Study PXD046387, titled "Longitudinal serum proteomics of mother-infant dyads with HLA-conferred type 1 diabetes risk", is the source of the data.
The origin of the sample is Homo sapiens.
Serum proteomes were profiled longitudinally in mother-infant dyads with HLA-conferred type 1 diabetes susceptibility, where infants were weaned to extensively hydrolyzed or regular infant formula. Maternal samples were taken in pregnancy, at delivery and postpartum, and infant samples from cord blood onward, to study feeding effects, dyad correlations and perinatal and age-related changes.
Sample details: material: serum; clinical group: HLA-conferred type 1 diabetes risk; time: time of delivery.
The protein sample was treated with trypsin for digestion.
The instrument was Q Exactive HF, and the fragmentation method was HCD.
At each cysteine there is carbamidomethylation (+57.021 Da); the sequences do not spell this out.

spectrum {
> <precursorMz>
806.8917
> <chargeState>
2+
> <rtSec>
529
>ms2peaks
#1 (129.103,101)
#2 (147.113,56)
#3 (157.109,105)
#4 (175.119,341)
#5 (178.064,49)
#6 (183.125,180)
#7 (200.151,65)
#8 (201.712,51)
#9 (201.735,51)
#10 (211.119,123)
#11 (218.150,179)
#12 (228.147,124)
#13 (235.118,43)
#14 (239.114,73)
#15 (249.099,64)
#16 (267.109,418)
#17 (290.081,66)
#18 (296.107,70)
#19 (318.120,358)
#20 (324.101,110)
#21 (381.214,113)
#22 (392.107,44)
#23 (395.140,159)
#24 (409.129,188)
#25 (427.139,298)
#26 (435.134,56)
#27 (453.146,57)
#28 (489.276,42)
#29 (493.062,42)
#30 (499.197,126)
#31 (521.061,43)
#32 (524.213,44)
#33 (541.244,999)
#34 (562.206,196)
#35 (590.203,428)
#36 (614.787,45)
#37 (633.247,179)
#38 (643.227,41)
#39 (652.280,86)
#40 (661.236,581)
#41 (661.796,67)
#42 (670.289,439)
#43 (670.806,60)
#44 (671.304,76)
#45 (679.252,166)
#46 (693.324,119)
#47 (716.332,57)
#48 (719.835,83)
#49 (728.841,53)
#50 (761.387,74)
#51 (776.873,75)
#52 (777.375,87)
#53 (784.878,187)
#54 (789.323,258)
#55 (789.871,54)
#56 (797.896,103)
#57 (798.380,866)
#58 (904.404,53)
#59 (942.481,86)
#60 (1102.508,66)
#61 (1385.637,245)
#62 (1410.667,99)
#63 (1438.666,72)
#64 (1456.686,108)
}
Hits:
#1 RAPWCHTTNSQVR (99%)
Mods: only the fixed ones
Monoisotopic mass: 1611.7688 Da
Matched intensity: 29%
Source protein: Plasminogen (PLG, P00747)
Organism: Homo sapiens
Precursor neutral mass: 1611.769 Da
Marked peaks:
| m/z | ion |
|---|---|
| 157.11 | y1-18 |
| 175.12 | y1 |
| 200.15 | a2 |
| 211.12 | b2-17 |
| 228.15 | b2 |
| 489.28 | y4 |
| 661.80 | b11-17(2+) |
| 671.30 | b5 |
| 693.32 | y11(2+) |
| 719.84 | b12(2+) |
| 728.84 | y12(2+) |
| 797.90 | p-18(2+) |
| 798.38 | p-17(2+) |
| 942.48 | y8 |
| 1102.51 | y9 |
| 1385.64 | y11 |
| 1410.67 | a12 |
| 1438.67 | b12 |
| 1456.69 | y12 |